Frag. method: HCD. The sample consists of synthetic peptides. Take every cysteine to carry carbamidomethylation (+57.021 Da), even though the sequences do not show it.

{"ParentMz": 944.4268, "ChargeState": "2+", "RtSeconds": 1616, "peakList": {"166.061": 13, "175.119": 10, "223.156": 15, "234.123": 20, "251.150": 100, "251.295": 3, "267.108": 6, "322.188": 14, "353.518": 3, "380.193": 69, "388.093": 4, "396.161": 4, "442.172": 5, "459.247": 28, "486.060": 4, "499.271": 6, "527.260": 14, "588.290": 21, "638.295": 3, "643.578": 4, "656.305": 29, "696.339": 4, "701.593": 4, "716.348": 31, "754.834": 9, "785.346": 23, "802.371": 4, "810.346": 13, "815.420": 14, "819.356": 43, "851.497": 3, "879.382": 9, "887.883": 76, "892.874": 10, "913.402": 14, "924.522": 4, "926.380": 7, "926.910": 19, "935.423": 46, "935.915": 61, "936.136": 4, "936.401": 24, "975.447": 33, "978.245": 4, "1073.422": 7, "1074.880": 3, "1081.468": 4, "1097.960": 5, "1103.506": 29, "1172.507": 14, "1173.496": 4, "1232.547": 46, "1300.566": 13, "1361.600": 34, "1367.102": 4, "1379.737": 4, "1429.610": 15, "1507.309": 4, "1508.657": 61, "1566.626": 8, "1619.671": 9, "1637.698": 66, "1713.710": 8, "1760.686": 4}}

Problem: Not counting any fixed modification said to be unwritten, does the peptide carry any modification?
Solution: The answer is no.

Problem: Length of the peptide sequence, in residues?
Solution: Residues: 14.

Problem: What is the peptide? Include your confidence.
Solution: LHEFEEQCVQEHFR (0.99)

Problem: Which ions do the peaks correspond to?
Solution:
| m/z | ion |
|---|---|
| 175.119 | y1 |
| 223.156 | a2 |
| 251.150 | b2 |
| 267.108 | HE internal |
| 322.188 | y2 |
| 380.193 | b3 |
| 459.247 | y3 |
| 527.260 | b4 |
| 588.290 | y4 |
| 638.295 | b5-18 |
| 656.305 | b5 |
| 716.348 | y5 |
| 754.834 | y11(2+) |
| 785.346 | b6 |
| 810.346 | y12-18(2+) |
| 815.420 | y6 |
| 819.356 | y12(2+) |
| 887.883 | y13(2+) |
| 913.402 | b7 |
| 935.423 | p-18(2+) |
| 935.915 | p-17(2+) |
| 975.447 | y7 |
| 1103.506 | y8 |
| 1172.507 | b9 |
| 1232.547 | y9 |
| 1300.566 | b10 |
| 1361.600 | y10 |
| 1429.610 | b11 |
| 1508.657 | y11 |
| 1637.698 | y12 |

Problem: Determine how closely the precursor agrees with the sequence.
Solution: Calculated m/z: 944.4258; error: +1.1 ppm.

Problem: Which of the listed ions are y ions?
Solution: y1, y2, y3, y4, y5, y6, y7, y8, y9, y10, y11, y12 and y13.

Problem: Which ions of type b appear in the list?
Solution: b2, b3, b4, b5, b6, b7, b9, b10 and b11.